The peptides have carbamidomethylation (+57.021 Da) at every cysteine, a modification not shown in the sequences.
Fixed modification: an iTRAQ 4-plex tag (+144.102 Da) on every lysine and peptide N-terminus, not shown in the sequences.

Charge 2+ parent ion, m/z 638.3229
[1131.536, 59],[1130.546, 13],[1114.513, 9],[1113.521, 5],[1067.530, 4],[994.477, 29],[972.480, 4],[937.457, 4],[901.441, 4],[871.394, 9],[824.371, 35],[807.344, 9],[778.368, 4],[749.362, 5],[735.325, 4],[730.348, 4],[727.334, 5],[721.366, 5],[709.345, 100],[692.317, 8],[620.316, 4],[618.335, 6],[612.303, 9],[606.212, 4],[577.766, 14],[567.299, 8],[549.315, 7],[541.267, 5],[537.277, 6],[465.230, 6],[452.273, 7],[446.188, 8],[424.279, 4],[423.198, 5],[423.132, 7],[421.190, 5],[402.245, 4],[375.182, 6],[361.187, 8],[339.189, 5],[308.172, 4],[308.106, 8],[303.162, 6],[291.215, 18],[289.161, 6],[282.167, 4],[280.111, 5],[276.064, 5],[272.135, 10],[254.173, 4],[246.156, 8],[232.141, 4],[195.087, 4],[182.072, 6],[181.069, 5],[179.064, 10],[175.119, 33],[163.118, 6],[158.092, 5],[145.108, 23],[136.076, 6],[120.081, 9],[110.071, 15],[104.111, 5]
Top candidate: HGIN(deam)CFINR, probability 0.99
Modifications: deamidation on N4 | Chemical formula: C52[13C]3H86N17[15N]O15S | Monoisotopic mass: 1274.6312 Da | Precursor mass error: +0.1 ppm | Share of listed intensity explained: 55% | Backbone bonds with an ion: 8 of 8 | Taxon: Mus musculus | Measured neutral mass: 1274.631 Da | Order not fixed by the main ion series: none
Peak annotations:
110.071  immonium H
120.081  immonium F
145.108  cleaved tag
158.092  y1-NH3
175.119  y1
254.173  a1
272.135  y2-NH3
276.064  internal-N(deam)C
280.111  internal-CF-CO
282.167  b1
289.161  y2
308.106  internal-CF
339.189  b2
402.245  y3
421.190  internal-CFI
423.132  internal-N(deam)CF
424.279  a3
452.273  b3
549.315  y4
567.299  b4
692.317  y5-NH3
709.345  y5
727.334  b5
807.344  y6-NH3
824.371  y6
937.457  y7
994.477  y8

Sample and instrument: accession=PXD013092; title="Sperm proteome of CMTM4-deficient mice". The sample was prepared from Mus musculus. Conditions of this sample: material: sperm; itraq mix: Cmtm4 knockout and wild type. The peptides come from proteins digested with trypsin. The experiment used Q Exactive as its mass spectrometer.